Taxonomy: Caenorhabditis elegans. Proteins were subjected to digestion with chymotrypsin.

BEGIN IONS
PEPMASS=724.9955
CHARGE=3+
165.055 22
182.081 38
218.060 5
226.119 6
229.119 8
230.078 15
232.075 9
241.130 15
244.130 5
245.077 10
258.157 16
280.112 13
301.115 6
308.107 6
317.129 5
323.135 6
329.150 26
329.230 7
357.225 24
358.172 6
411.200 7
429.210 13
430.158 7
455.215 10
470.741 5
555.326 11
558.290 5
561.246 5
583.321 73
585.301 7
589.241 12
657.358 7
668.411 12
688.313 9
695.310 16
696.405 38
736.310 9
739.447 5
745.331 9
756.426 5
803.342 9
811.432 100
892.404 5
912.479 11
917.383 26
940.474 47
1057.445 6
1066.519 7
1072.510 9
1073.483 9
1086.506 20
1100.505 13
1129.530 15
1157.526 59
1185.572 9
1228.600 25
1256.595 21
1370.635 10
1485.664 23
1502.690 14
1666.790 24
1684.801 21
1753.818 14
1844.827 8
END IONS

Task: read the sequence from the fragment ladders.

The precursor ion at m/z 724.9955 carries charge 3+, so its neutral mass is 2171.965 Da.

y ladder from the C-terminus, baseline water + proton = 19.018:
y1 182.081: +163.063 = Y
y2 329.150: +147.069 = F
y? 688.313: +359.163 = a gap of unknown composition
y? 803.342: +115.029 = D
y? 917.383: +114.041 = N
y? 1073.483: +156.100 = maybe R, or G + V; order not shown
Taking the last y ion from MH+ leaves 1099.49 = a gap of unknown composition

b ions: N-terminus first, starting mass one proton (1.007):
b2 258.157: +257.150 = maybe E + K, or R + T; order not shown
b3 357.225: +99.068 = V
b5 583.321: +226.096 = maybe E + P; order not shown
b6 696.405: +113.084 = L/I
b7 811.432: +115.027 = D
b8 940.474: +129.042 = E
b9 1100.505: +160.031 = C(+57.02)
b10 1157.526: +57.021 = G
b11 1256.595: +99.069 = V
b12 1370.635: +114.040 = N
b13 1485.664: +115.029 = D
b15 1684.801: +199.137 = maybe A + K; order not shown
b16 1844.827: +160.026 = C(+57.02)
From: last b ion; to: whole peptide (MH+ - H2O); difference: 310.13 = maybe F + Y; order not shown

These steps get as far as <gap 257.150>V<gap 226.096>LDEC[Carbamidomethyl]GVND<gap 199.137>C[Carbamidomethyl]FY, leaving the gaps open. Mass does not tell L from I, so L stands for either.

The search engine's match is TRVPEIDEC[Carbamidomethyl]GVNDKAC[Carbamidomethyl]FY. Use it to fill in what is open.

257.150 = TR (calculated 257.149)
226.096 = PE (calculated 226.095)
199.137 = KA (calculated 199.132)
The whole peptide comes to 2171.962 Da, against 2171.965 measured.

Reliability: almost certain, 99%
Peaks accounted for:
811.432	b7
583.321	b5
1157.526	b10
940.474	b8
182.081	y1
696.405	b6
329.150	y2
917.383	y7
1228.600	a11
1666.790	b15-H2O
357.225	b3
1485.664	b13
1684.801	b15
1256.595	b11
258.157	b2
241.130	b2-NH3
1129.530	a10
230.078	int ND
429.210	int NDKA
280.112	int C[Carbamidomethyl]F-CO
1100.505	b9
668.411	a6
912.479	a8
555.326	a5
1370.635	b12
455.215	int PEID
245.077	int DE
803.342	y6
1073.483	y9
688.313	y5
1072.510	a9
232.075	int AC[Carbamidomethyl]
1844.827	b16
229.119	int ID
329.230	a3
358.172	int NDK
308.107	int C[Carbamidomethyl]F
218.060	int C[Carbamidomethyl]G
317.129	int C[Carbamidomethyl]GV
470.741	b8++
244.130	int DK